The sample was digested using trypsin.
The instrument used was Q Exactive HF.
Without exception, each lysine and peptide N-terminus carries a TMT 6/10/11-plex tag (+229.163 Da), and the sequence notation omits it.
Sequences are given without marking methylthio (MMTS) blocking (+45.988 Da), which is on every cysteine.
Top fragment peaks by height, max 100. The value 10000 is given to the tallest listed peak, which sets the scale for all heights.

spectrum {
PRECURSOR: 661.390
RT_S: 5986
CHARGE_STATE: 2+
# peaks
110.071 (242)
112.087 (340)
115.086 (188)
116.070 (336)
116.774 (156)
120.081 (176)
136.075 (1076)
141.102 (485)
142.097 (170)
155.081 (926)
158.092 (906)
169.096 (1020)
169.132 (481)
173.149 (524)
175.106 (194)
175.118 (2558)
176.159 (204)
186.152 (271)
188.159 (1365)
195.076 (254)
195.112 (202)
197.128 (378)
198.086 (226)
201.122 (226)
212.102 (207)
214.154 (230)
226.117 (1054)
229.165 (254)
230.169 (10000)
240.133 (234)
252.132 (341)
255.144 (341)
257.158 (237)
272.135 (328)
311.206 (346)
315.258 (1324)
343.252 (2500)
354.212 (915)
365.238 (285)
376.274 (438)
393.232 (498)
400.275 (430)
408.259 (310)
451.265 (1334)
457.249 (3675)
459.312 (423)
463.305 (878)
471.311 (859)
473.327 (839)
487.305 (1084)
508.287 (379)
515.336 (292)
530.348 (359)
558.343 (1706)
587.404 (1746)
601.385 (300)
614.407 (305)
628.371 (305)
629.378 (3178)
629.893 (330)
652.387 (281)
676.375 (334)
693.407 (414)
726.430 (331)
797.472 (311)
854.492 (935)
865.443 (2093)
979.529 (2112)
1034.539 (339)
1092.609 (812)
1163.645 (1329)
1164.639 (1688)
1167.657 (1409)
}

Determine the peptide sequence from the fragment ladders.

Given a precursor m/z of 661.390 and a charge of 2+, the neutral mass equals 1320.765 Da.

y series, C-terminal end first, starting from the mass of water plus a proton (19.018):
y1 175.118: +156.100 = R
y? 693.407: +518.289 = residues not identified by this step
y? 979.529: +286.122 = residues not identified by this step
Remaining mass between the last y ion and MH+: 342.24 = L/I with the terminal +229.16

b series, reading in from the N-terminus, initial value a proton (1.007):
b1 343.252: +342.245 = L/I with the terminal +229.16
b2 400.275: +57.023 = G
b3 487.305: +87.030 = S
b4 558.343: +71.038 = A
b5 629.378: +71.035 = A
b6 726.430: +97.052 = P
b7 797.472: +71.042 = A
b8 854.492: +57.020 = G

The complement of y 175.118 lies 293.17 from b 854.492: a gap that may be H + R (this step gives no order)

Combined: LGSAAPAG{293.17}R. These steps give only the mass of each gap. Any L could be I.

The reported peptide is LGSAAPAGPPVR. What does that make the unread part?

Gap 293.17 -> PPV (293.174)
Peptide mass: 1320.772 Da (calculated).

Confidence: confident
Ion assignments: 175.118 y1, 693.407 y7, 979.529 y11, 343.252 b1, 400.275 b2, 487.305 b3, 558.343 b4, 629.378 b5, 726.430 b6, 797.472 b7, 854.492 b8, 158.092 y1-NH3, 257.158 y2-NH3, 354.212 y3-NH3, 451.265 y4-NH3, 508.287 y5-NH3, 676.375 y7-NH3, 315.258 a1, 459.312 a3, 530.348 a4, 601.385 a5, 652.387 precursor-H2O++, 226.117 int. PAG, 240.133 int. AAP, 252.132 int. GPP, 112.087 imm. R-NH3, 230.169 whole tag